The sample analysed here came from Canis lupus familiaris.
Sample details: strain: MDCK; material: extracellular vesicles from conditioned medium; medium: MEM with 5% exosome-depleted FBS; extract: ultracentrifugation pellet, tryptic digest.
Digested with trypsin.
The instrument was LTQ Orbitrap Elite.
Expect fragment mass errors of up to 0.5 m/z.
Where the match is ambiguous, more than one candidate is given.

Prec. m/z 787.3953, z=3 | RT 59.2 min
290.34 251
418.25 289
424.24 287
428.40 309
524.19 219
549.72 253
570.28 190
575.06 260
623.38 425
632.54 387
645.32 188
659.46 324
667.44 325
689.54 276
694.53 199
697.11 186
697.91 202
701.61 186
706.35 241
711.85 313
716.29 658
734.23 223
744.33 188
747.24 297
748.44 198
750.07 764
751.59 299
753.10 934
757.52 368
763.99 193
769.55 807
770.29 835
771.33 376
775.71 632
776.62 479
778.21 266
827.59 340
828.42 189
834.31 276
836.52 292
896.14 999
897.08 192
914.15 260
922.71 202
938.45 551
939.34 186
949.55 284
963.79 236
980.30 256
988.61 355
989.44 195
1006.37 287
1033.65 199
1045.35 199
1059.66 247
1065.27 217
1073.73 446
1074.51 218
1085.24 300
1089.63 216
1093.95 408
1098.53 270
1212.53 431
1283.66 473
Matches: {"LTGIK[Carbamidomethyl]HELQANC[Carbamidomethyl]YEEVKDR": "low, 60%", "[Carbamidomethyl]-LTGIKHELQANC[Carbamidomethyl]YEEVKDR": "very low, 20%", "LTGIKH[Carbamidomethyl]ELQANC[Carbamidomethyl]YEEVKDR": "very low, 5%"}
Source protein: Cofilin 1 (CFL1, A0A8C0RK39) | Observed mass: 2359.164 Da
Peak assignments, assuming the first: 290.34 is y(2), 418.25 is y(3), 570.28 is b(5), 575.06 is b(10)^2, 659.46 is y(15)^3, 689.54 is b(6)-18, 706.35 is y(11)^2, 711.85 is b(12)^2, 716.29 is y(17)^3, 750.07 is y(18)^3, 775.71 is y(6), 827.59 is y(13)^2, 836.52 is b(7), 896.14 is y(14)^2, 922.71 is b(15)^2, 938.45 is y(7), 939.34 is y(7)+i, 949.55 is b(8), 988.61 is y(15)^2, 1045.35 is y(16)^2, 1059.66 is b(9)-18, 1073.73 is y(17)^2, 1093.95 is b(18)^2, 1098.53 is y(8), 1212.53 is y(9), 1283.66 is y(10)